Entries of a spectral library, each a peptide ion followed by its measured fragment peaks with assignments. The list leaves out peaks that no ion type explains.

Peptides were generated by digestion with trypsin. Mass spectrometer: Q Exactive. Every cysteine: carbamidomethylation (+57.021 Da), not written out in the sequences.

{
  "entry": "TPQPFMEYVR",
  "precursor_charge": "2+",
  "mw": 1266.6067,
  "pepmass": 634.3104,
  "mzs": [101.071, 120.081, 136.076, 171.112, 175.119, 181.097, 198.124, 199.107, 217.133, 226.118, 245.127, 274.187, 309.156, 327.166, 437.253, 471.233, 526.255, 566.290, 583.779, 697.337, 844.401, 941.456, 994.451, 1052.495, 1069.519],
  "intensities": [36.3, 29.9, 17.6, 17.9, 20.9, 2.9, 6.5, 10.9, 2.6, 22.2, 3.0, 2.9, 3.1, 2.8, 12.0, 7.6, 18.8, 9.2, 13.7, 9.8, 14.7, 100.0, 3.2, 11.1, 14.8],
  "assignment": ["imm(Q)", "imm(F)", "imm(Y)", "a2", "y1", "b2-H2O", "int PQ-CO", "b2", "int PF-CO", "int PQ", "int PF", "y2", "b3-H2O", "b3", "y3", "y7++", "y8-H2O++", "y4", "y9++", "y5", "y6", "y7", "b8", "y8-NH3", "y8"]
}
Estimated confidence: 0.99

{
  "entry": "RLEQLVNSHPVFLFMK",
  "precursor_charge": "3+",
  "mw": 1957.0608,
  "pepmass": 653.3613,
  "mzs": [102.055, 104.053, 110.072, 120.081, 129.102, 130.087, 147.113, 169.134, 197.128, 260.140, 278.153, 344.198, 527.293, 530.782, 539.293, 587.822, 604.352, 623.356, 637.353, 640.378, 685.367, 710.886, 739.445, 767.427, 767.929, 840.961, 853.487, 881.496, 912.522, 922.514, 940.529, 1077.579],
  "intensities": [5.2, 9.6, 100.0, 59.8, 46.4, 39.2, 29.1, 23.1, 18.5, 5.5, 20.7, 21.9, 9.2, 7.4, 24.6, 8.0, 8.0, 25.9, 37.5, 24.7, 9.1, 47.7, 20.2, 27.8, 29.0, 6.9, 10.8, 47.2, 19.9, 10.0, 32.1, 30.9],
  "assignment": ["imm(E)", "imm(M)", "imm(H)", "imm(F)", "y1-H2O", "y1-NH3", "y1", "int PV-CO", "int PV", "y2-H2O", "y2", "int PVF", "b4", "b9-NH3++", "b9++", "b10++", "int PVFLF", "b5-NH3", "b11++", "b5", "y5", "b12++", "b6", "b13++", "b13++ iso1", "b14++", "b7", "y7", "a8", "b8-H2O", "b8", "b9"]
}
Estimated confidence: 0.99

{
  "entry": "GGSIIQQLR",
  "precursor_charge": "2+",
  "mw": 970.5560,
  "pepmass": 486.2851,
  "mzs": [101.071, 115.051, 173.128, 175.119, 183.112, 184.071, 199.180, 201.123, 202.082, 227.175, 240.133, 242.152, 258.145, 287.171, 288.205, 297.155, 315.167, 416.262, 526.310, 527.297, 544.320, 640.385, 657.403, 770.488, 857.525],
  "intensities": [3.9, 3.3, 27.8, 18.8, 2.6, 4.7, 13.1, 7.0, 11.8, 11.0, 2.6, 3.3, 3.0, 9.3, 7.9, 19.5, 8.5, 11.8, 6.7, 7.6, 68.1, 2.5, 100.0, 9.2, 3.0],
  "assignment": ["imm(Q)", "b2", "int SI-CO", "y1", "int SI-H2O", "b3-H2O", "int II-CO", "int SI", "b3", "int II", "int GSI-H2O", "int IQ", "int GSI", "a4", "y2", "b4-H2O", "b4", "y3", "y4-H2O", "y4-NH3", "y4", "y5-NH3", "y5", "y6", "y7"]
}
Estimated confidence: 0.99

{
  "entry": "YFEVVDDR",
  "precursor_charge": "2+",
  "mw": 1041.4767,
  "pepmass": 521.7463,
  "mzs": [102.055, 120.081, 136.076, 175.118, 201.123, 229.119, 249.123, 277.119, 283.144, 290.146, 311.139, 405.174, 504.242, 603.309, 714.341, 732.350, 879.419],
  "intensities": [6.3, 64.0, 100.0, 45.7, 5.4, 3.6, 4.2, 5.0, 63.2, 47.3, 12.8, 5.5, 16.9, 35.1, 7.0, 51.7, 22.2],
  "assignment": ["imm(E)", "imm(F)", "imm(Y)", "y1", "int EV-CO", "int EV", "int FE-CO", "int FE", "a2", "y2", "b2", "y3", "y4", "y5", "y6-H2O", "y6", "y7"]
}
Estimated confidence: 0.99

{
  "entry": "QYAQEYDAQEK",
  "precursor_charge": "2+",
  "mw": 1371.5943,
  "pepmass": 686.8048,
  "mzs": [101.071, 129.102, 130.086, 136.075, 147.113, 200.103, 258.108, 258.144, 264.135, 274.117, 275.101, 276.154, 292.128, 329.143, 345.153, 346.139, 363.165, 386.203, 387.186, 404.212, 474.193, 475.250, 496.718, 590.275, 602.251, 677.798, 678.292, 753.344, 880.340, 882.388, 993.408, 1010.427, 1081.475],
  "intensities": [68.8, 47.9, 20.4, 49.8, 49.1, 55.2, 46.2, 37.2, 100.0, 38.7, 15.5, 40.2, 20.5, 12.1, 16.5, 38.5, 42.1, 19.1, 19.6, 18.5, 11.3, 73.4, 12.0, 50.3, 12.4, 45.0, 58.5, 80.4, 40.4, 78.7, 44.5, 30.9, 75.3],
  "assignment": ["a1", "y1-H2O", "y1-NH3", "imm(Y)", "y1", "int AQ", "int QE", "y2-H2O", "a2", "b2-H2O", "b2-NH3", "y2", "b2", "int AQE", "b3-H2O", "b3-NH3", "b3", "y3-H2O", "y3-NH3", "y3", "b4-NH3", "y4", "y8-H2O++", "y5", "b5-H2O", "precursor-H2O++", "precursor-NH3++", "y6", "b7-H2O", "y7", "y8-NH3", "y8", "y9"]
}
Estimated confidence: 0.99